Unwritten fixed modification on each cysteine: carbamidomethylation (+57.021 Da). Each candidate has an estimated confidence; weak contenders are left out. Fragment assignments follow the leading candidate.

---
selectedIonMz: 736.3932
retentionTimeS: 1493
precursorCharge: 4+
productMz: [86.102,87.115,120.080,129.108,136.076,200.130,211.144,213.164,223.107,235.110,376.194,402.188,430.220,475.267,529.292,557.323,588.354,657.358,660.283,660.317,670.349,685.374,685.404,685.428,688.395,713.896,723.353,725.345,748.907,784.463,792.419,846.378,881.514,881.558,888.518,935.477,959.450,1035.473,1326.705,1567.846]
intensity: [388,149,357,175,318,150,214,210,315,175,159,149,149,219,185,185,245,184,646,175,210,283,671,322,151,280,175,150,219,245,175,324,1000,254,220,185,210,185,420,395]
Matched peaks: 376.194 -> y3 +NSR, 475.267 -> y4 +V, 588.354 -> y5 +I, 685.404 -> y6 +P, 784.463 -> y7 +V, 881.514 -> y8 +P, 660.317 -> b13++, 657.358 -> PIEGFL internal, 120.080 -> immonium F
Putative peptide: [+42.0106]-GSIGSM[+15.9949]GKPIEGFLVAAIQFPVPIVNSR (confidence 90%)
Formula: C134H216N34O38S
Error: -10.1 ppm
Matched intensity: 30%
Cleavages seen: 7 of 27
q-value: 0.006
Protein's organism: Helicobacter pylori
Observed mass: 2941.544 Da

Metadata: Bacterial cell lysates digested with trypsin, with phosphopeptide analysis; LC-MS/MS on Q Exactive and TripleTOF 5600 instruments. The sample: organism: Helicobacter pylori. The digestion used trypsin.